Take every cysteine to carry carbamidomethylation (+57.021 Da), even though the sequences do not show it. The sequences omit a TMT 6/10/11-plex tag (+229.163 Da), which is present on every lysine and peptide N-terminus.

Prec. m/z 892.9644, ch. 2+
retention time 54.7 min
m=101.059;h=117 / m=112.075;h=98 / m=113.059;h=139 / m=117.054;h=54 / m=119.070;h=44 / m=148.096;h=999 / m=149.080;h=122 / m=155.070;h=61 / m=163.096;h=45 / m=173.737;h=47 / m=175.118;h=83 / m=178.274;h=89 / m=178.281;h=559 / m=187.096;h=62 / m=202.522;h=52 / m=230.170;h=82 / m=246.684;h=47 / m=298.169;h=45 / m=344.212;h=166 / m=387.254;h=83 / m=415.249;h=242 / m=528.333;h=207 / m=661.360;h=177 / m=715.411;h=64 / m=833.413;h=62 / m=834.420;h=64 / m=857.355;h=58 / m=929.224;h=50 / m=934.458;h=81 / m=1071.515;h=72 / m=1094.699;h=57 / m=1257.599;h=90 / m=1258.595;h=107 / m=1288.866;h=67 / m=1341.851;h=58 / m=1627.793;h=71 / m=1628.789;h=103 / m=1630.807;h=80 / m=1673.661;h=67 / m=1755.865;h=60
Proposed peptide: NALWHTGDTASQVR
How sure: confident
Alternatives: none in contention
Calculated monoisotopic mass: 1783.9168 Da
Precursor mass error: -1.4 ppm
Backbone bonds with an ion: 8 of 13
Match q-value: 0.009
Stretches of unproven order: G7-D8, T9-V13
Assignments:
175.118,y1
661.360,y6
833.413,y8
934.458,y9
1071.515,y10
1257.599,y11
344.212,b1
415.249,b2
528.333,b3
387.254,a2
230.170,cleaved tag
834.420,y8 13C
1258.595,y11 13C

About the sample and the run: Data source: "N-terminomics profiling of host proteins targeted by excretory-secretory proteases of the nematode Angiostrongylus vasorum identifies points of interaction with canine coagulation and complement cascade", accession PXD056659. Organisms in this study: Canis lupus familiaris and Angiostrongylus vasorum. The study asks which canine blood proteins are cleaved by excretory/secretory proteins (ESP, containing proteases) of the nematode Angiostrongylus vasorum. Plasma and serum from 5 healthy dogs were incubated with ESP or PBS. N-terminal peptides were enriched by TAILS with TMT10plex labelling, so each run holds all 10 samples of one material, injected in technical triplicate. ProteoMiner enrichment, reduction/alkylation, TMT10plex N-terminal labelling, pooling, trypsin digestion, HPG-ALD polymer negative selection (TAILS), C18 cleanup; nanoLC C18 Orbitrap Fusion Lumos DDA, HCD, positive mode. Peptides were produced with trypsin as the protease. Note that the data were acquired on Orbitrap Fusion Lumos with HCD fragmentation.